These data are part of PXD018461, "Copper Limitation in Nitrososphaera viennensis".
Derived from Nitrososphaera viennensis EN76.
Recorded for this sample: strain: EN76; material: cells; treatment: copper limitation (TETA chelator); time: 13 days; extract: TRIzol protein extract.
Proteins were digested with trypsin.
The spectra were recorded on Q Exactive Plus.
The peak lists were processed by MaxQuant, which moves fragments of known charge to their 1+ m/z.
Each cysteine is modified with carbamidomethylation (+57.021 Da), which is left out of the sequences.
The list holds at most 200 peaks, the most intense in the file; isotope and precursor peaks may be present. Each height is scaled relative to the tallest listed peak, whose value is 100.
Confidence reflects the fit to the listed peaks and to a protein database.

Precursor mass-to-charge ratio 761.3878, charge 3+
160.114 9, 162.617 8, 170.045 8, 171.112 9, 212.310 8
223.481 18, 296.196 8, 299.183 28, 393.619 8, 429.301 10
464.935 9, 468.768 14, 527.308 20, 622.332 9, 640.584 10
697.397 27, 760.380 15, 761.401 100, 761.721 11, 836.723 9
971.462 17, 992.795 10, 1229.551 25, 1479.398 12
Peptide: AARPSITKEVEEWYESMKK
ID confidence: probable
PTMs: none
Chemical formula: C101H160N26O32S
Precursor mass error: +0.1 ppm
Backbone bonds with an ion: 5 of 18
Species: Nitrososphaera viennensis
Order not shown by the fragments: A1-R3, P4-T7, K8-V10, W13-Y14, E15-K19
Fragment annotation:
b3 299.183
b7 697.397
y9 1229.551
b10^2+ 527.308
y7 971.462
b9-H2O^2+ 468.768
y5 622.332